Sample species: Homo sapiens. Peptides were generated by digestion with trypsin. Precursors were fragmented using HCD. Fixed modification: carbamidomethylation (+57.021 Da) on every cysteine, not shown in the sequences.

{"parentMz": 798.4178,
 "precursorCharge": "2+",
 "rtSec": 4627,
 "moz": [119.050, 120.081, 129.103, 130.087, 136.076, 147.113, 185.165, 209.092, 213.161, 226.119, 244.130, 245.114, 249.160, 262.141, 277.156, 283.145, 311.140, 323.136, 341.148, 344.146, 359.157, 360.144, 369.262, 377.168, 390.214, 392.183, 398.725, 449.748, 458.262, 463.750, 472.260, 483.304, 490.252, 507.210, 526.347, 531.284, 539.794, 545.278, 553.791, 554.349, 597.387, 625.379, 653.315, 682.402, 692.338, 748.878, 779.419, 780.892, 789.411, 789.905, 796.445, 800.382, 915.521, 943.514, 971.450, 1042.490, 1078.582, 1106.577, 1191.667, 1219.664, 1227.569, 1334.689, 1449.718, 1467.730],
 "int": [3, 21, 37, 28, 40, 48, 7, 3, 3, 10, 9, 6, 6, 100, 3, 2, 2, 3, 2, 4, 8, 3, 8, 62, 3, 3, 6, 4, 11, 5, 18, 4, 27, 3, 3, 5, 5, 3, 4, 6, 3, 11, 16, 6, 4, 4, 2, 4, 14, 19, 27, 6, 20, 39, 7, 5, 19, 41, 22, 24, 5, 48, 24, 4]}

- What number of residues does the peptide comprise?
  14 residues long.

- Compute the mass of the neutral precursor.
  The expression (m/z − 1.00728) × 2 evaluates to 1594.821 Da.

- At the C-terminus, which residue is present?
  Lysine, i.e. K.

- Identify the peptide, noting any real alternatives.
  VLRNAAGNFYIN[Deamidated]DK, 99%

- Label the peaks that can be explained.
  120.081 -> imm(F), 129.103 -> y(1)-H2O, 130.087 -> y(1)-NH3, 136.076 -> imm(Y), 147.113 -> y(1), 185.165 -> a(2), 213.161 -> b(2), 244.130 -> y(2)-H2O, 245.114 -> y(2)-NH3, 249.160 -> internal YI-CO, 262.141 -> y(2), 277.156 -> internal YI, 283.145 -> internal FY-CO, 311.140 -> internal FY, 344.146 -> internal IN[Deamidated]D, 359.157 -> y(3)-H2O, 360.144 -> y(3)-NH3, 369.262 -> b(3), 377.168 -> y(3), 390.214 -> b(8)-NH3²⁺, 392.183 -> internal YIN[Deamidated], 398.725 -> b(8)²⁺, 463.750 -> b(9)-NH3²⁺, 472.260 -> b(9)²⁺, 483.304 -> b(4), 490.252 -> y(4), 507.210 -> internal YIN[Deamidated]D, 545.278 -> b(10)-NH3²⁺, 553.791 -> b(10)²⁺, 597.387 -> a(6), 625.379 -> b(6), 653.315 -> y(5), 682.402 -> b(7), 692.338 -> y(12)²⁺, 748.878 -> y(13)²⁺, 779.419 -> b(8)-NH3, 789.411 -> prec-H2O²⁺, 789.905 -> prec-NH3²⁺, 796.445 -> b(8), 800.382 -> y(6), 915.521 -> a(9), 943.514 -> b(9), 971.450 -> y(8), 1042.490 -> y(9), 1078.582 -> a(10), 1106.577 -> b(10), 1191.667 -> a(11), 1219.664 -> b(11), 1227.569 -> y(11), 1334.689 -> b(12), 1449.718 -> b(13)

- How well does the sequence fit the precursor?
  The calculated m/z equals 798.4125; accordingly, the error equals +6.7 ppm.

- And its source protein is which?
  Delta-1-pyrroline-5-carboxylate dehydrogenase, mitochondrial (ALDH4A1, P30038), residues 496 to 509.

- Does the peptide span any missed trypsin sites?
  Cleavage was missed after R3, for a total of 1.